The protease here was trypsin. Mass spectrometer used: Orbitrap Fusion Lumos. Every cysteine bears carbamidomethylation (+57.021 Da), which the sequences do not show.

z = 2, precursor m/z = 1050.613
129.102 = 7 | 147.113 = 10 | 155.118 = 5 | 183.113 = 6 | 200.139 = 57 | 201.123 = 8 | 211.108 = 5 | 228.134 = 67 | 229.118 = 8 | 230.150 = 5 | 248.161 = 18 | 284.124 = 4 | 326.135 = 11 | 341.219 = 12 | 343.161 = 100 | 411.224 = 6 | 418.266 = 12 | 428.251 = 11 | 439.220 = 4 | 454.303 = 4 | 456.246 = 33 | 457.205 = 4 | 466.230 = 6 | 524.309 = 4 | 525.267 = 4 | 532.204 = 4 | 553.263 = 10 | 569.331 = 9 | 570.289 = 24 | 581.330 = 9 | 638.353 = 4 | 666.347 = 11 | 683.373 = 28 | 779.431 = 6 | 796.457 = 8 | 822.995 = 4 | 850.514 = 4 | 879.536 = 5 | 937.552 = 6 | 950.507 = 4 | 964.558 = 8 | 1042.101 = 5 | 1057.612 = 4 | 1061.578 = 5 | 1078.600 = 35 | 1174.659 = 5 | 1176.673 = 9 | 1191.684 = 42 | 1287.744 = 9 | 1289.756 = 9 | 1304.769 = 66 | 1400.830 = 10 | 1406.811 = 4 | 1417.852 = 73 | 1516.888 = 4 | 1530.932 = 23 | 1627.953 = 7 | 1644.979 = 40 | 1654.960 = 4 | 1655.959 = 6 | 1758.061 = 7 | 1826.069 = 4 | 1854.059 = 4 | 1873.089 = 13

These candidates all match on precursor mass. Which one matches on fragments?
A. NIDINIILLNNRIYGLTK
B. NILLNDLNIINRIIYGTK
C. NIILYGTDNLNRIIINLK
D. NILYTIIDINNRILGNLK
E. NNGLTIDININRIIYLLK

NIDINIILLNNRIYGLTK, candidate A. How many b and y ions match? 23 for A, 14 for B, 5 for C, 4 for D and 1 for E.

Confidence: 0.99
Fragment assignments: 147.113 y1 | 248.161 y2 | 418.266 y4 | 581.330 y5 | 850.514 y7 | 964.558 y8 | 1078.600 y9 | 1191.684 y10 | 1304.769 y11 | 1417.852 y12 | 1530.932 y13 | 1644.979 y14 | 822.995 y14^2 | 1758.061 y15 | 879.536 y15^2 | 1873.089 y16 | 228.134 b2 | 343.161 b3 | 456.246 b4 | 570.289 b5 | 683.373 b6 | 796.457 b7 | 1406.811 b12 | 129.102 y1-H2O | 230.150 y2-H2O | 1061.578 y9-NH3 | 1174.659 y10-NH3 | 1287.744 y11-NH3 | 1400.830 y12-NH3 | 1627.953 y14-NH3 | 211.108 b2-NH3 | 326.135 b3-NH3 | 439.220 b4-NH3 | 553.263 b5-NH3 | 666.347 b6-NH3 | 779.431 b7-NH3 | 200.139 a2 | 428.251 a4 | 1042.101 prec-NH3^2 | 201.123 int ID-CO | 229.118 int ID | 341.219 int INI | 454.303 int INII